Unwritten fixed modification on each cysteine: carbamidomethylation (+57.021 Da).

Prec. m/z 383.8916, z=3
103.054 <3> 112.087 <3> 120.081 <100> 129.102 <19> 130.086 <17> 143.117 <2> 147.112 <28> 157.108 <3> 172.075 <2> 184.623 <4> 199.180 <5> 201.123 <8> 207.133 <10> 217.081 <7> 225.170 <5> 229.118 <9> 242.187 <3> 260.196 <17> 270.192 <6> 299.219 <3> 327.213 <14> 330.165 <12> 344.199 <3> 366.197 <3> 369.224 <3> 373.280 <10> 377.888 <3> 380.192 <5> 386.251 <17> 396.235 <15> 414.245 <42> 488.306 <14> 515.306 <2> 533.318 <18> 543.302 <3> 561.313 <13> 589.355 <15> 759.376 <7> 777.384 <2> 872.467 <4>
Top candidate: RLGSFTDLLK
Estimated probability: 99%
Theoretical neutral mass: 1148.6554 Da
Error: -2.1 ppm
Matched intensity: 90%
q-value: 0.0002
Neutral mass: 1148.653 Da
Fragment ions: 147.112: y1 +K; 260.196: y2 +L; 373.280: y3 +L; 488.306: y4 +D; 589.355: y5 +T; 270.192: b2 +RL; 327.213: b3 +G; 414.245: b4 +S; 561.313: b5 +F; 777.384: b7 +TD; 129.102: y1-H2O; 130.086: y1-NH3; 242.187: y2-H2O; 396.235: b4-H2O; 543.302: b5-H2O; 759.376: b7-H2O; 380.192: b7-H2O²⁺; 872.467: b8-H2O; 299.219: a3; 386.251: a4; 533.318: a5; 377.888: p-H2O³⁺; 201.123: internal DL-CO; 217.081: internal TD; 229.118: internal DL; 330.165: internal TDL; 112.087: immonium R-NH3; 120.081: immonium F

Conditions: Sample source (organism): Salmo salar. Recorded for this sample: material: blood serum. Enzyme: trypsin. The fragmentation method was HCD, and the measurements were made on Q Exactive.